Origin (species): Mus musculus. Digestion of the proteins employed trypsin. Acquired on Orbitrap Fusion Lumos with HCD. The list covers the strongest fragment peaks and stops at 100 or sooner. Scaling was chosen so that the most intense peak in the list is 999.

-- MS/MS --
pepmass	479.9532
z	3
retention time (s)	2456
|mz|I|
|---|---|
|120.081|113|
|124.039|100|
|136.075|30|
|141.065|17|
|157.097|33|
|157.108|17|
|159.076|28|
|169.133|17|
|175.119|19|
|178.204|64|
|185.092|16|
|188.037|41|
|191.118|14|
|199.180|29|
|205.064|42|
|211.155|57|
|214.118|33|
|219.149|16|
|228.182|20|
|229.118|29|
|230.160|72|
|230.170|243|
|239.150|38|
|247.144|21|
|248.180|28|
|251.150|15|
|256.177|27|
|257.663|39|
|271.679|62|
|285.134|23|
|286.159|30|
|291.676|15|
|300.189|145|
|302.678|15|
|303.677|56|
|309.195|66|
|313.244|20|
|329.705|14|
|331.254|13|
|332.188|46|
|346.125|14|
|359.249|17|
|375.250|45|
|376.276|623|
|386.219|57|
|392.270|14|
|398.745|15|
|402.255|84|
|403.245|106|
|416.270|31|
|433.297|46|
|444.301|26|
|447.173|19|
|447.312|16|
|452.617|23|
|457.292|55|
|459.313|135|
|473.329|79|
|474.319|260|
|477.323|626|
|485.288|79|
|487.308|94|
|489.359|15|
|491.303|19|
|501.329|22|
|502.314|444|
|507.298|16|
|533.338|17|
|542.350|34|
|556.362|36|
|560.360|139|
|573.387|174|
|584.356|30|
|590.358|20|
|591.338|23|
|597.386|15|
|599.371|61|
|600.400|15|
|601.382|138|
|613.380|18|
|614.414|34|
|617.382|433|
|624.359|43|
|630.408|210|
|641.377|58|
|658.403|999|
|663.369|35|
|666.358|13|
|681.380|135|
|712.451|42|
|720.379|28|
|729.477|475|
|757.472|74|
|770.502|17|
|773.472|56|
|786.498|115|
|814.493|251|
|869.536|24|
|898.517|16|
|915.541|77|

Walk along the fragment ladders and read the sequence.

In neutral form, the 3+ precursor at m/z 479.9532 has a mass of 1436.838 Da.

Take water plus a proton (19.018) as the start and read the y series from the C-terminus:
y1 376.276: +357.258 = K(+229.16)
y2 477.323: +101.047 = T
y3 624.359: +147.036 = M(+15.99)
y4 681.380: +57.021 = G
From the final y ion to the full peptide (MH+): 756.47 = a gap, not read here

b ladder, starting at 1.007 for a proton, read from the N-terminus:
b2 256.177: +255.170 = possibly R + V
b3 403.245: +147.068 = F
b4 502.314: +99.069 = V
b5 601.382: +99.068 = V
b6 658.403: +57.021 = G
b7 757.472: +99.069 = V
b8 814.493: +57.021 = G
The whole peptide (MH+ - H2O) lies 605.34 above the last b ion, matching a gap, not read here

Putting the steps together: <255.170>FVVGVGM(+15.99)TK(+229.16). This is not a full sequence.

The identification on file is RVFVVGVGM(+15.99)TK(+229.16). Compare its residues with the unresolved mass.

RV accounts for the 255.170 gap (calc. 255.170).
Its calculated mass is 1436.838 Da, and the precursor gives 1436.838.

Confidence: very high, 99%
Peak labels: 120.081 = b(2)-NH3^2, 157.097 = VG internal, 205.064 = GM(+15.99) internal, 214.118 = GVG internal, 219.149 = VF-CO internal, 228.182 = a(2), 230.160 = y(2)-H2O^2, 230.170 = cleaved tag, 239.150 = b(2)-NH3, 247.144 = VF internal, 256.177 = b(2), 303.677 = y(3)-H2O^2, 329.705 = b(6)^2, 332.188 = y(4)-H2O^2, 359.249 = y(1)-NH3, 375.250 = a(3), 376.276 = y(1), 386.219 = b(3)-NH3, 398.745 = b(8)-H2O^2, 403.245 = b(3), 459.313 = y(2)-H2O, 474.319 = a(4), 477.323 = y(2), 485.288 = b(4)-NH3, 502.314 = b(4), 560.360 = y(3)-CH4SO, 573.387 = a(5), 584.356 = b(5)-NH3, 601.382 = b(5), 617.382 = y(4)-CH4SO, 624.359 = y(3), 630.408 = a(6), 641.377 = y(10)^2, 658.403 = b(6), 663.369 = y(4)-H2O, 681.380 = y(4), 729.477 = a(7), 757.472 = b(7), 773.472 = y(6)-CH4SO, 786.498 = a(8), 814.493 = b(8)